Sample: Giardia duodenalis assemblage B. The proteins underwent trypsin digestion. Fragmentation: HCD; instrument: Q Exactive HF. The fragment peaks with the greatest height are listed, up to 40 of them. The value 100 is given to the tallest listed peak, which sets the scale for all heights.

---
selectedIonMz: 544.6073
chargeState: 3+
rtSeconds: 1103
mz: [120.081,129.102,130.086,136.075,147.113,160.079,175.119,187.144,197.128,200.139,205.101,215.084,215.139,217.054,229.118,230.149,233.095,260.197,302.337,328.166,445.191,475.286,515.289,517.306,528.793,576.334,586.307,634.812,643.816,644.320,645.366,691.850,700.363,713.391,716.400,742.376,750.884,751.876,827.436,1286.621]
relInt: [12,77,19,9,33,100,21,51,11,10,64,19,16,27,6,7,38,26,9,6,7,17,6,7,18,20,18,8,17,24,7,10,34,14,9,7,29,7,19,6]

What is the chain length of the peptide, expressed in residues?
Number of residues: 14.

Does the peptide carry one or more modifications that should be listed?
No, none.

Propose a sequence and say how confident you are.
MTLDDTKNHTSQLK 99%

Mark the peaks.
m/z 129.102: y1-H2O
m/z 205.101: a2
m/z 187.144: TL-CO internal
m/z 233.095: b2
m/z 700.363: y12^2
m/z 147.113: y1
m/z 750.884: y13^2
m/z 260.197: y2
m/z 644.320: y11^2+i
m/z 576.334: y5
m/z 827.436: y7
m/z 130.086: y1-NH3
m/z 215.084: b2-H2O
m/z 586.307: y10^2
m/z 528.793: y9^2
m/z 475.286: y4
m/z 643.816: y11^2
m/z 215.139: TL internal
m/z 713.391: y6
m/z 197.128: TL-H2O internal
m/z 691.850: y12-NH3^2
m/z 634.812: y11-H2O^2
m/z 230.149: TK internal
m/z 742.376: y13-NH3^2
m/z 445.191: TLDD internal
m/z 328.166: b3-H2O
m/z 1286.621: y11
m/z 229.118: LD internal

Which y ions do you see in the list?
y1, y2, y4, y5, y6, y7, y9, y10, y11, y12 and y13.

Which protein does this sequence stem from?
UVR domain-containing protein (QR46_4358, A0A132NNK1), residues 236 to 249.

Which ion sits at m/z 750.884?
The signal at m/z 750.884 is annotated y13^2: the last 13 residues (TLDDTKNHTSQLK), charge 2+.

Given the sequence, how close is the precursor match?
Theoretical m/z = 544.6068, thus error = +1.0 ppm.